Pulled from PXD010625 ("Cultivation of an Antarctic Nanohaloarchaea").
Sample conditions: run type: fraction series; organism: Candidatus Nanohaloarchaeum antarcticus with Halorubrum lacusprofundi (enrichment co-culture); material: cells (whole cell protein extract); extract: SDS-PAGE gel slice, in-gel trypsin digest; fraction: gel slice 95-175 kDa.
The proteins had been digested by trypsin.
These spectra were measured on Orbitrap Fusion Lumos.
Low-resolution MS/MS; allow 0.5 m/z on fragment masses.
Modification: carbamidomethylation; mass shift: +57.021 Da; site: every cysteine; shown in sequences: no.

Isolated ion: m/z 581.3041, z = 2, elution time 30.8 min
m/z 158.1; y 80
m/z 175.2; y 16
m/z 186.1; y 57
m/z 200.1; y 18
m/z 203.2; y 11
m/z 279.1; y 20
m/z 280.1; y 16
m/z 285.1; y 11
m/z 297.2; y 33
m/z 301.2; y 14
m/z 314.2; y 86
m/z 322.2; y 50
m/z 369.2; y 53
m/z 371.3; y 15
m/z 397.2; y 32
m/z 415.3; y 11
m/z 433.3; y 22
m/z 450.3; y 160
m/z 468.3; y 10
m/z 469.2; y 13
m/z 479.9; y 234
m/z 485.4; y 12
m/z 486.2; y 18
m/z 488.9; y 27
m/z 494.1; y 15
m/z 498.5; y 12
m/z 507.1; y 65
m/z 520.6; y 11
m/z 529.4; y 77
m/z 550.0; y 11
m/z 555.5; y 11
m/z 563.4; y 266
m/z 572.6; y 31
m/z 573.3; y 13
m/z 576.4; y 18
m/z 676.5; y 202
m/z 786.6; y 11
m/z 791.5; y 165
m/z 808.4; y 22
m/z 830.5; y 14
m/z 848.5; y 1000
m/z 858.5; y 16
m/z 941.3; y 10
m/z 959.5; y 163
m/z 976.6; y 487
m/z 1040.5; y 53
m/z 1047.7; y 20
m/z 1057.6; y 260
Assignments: y1 +R = 175.2, y2 +F = 322.2, y3 +Q = 450.3, y4 +I = 563.4, y5 +I = 676.5, y6 +D = 791.5, y7 +G = 848.5, y8 +Q = 976.6, y8++ = 488.9, y9 +A = 1047.7, b2 +NA = 186.1, b3 +Q = 314.2, b5 +GD = 486.2, y3-NH3 = 433.3, y8-H2O++ = 479.9, b3-NH3 = 297.2, a2 or y1-NH3 = 158.1, y8-NH3 or a9 = 959.5
Rank 1: NAQGDIIQFR (0.99)
Mods: none
Formula: C50H80N16O16
Calculated monoisotopic mass: 1160.5938 Da
Precursor mass error: -0.1 ppm
Cleavages seen: 9 of 9
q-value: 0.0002
Precursor neutral mass: 1160.594 Da
Residues whose order the peaks leave open: none